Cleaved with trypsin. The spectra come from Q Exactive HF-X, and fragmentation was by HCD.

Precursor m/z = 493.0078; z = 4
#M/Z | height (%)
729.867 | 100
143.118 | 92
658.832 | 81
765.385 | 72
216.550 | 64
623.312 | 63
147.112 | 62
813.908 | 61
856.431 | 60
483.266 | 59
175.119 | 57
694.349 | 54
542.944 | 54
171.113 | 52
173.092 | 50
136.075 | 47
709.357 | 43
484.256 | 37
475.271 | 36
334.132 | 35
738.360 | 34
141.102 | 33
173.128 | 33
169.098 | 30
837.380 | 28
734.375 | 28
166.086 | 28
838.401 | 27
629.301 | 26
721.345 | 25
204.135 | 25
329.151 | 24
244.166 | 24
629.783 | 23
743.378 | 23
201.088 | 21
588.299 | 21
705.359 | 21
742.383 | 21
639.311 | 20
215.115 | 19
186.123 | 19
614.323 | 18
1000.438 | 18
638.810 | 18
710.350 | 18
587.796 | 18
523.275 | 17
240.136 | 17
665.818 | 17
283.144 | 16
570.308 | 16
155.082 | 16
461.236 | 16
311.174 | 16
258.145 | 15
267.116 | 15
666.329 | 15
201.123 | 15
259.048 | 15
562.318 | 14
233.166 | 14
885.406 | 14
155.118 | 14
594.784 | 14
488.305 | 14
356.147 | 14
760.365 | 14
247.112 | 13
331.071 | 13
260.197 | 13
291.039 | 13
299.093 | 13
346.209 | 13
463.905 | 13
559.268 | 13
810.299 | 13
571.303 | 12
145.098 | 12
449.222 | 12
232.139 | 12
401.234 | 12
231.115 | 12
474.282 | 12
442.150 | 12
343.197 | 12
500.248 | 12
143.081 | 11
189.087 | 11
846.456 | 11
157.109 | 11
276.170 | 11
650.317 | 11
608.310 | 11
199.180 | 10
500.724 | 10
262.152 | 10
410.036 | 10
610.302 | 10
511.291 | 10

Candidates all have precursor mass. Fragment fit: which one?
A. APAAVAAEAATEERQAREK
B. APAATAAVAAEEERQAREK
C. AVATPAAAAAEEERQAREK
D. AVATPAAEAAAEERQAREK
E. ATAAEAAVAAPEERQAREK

C (AVATPAAAAAEEERQAREK). Matched ions (b and y): 7 for A, 10 for B, 14 for C, 11 for D and 4 for E.

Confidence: 99%
Assignments: 143.118 -> a2; 147.112 -> y1; 171.113 -> b2; 240.136 -> internal-PAA; 258.145 -> y2-H2O; 343.197 -> b4; 511.291 -> b6; 523.275 -> y8 2+; 542.944 -> y15 3+; 587.796 -> y9 2+; 588.299 -> y9 2+ iso1; 608.310 -> b18 3+; 614.323 -> y5-NH3; 623.312 -> y10 2+; 650.317 -> y11-NH3 2+; 658.832 -> y11 2+; 694.349 -> y12 2+; 729.867 -> y13 2+; 765.385 -> y14 2+; 813.908 -> y15 2+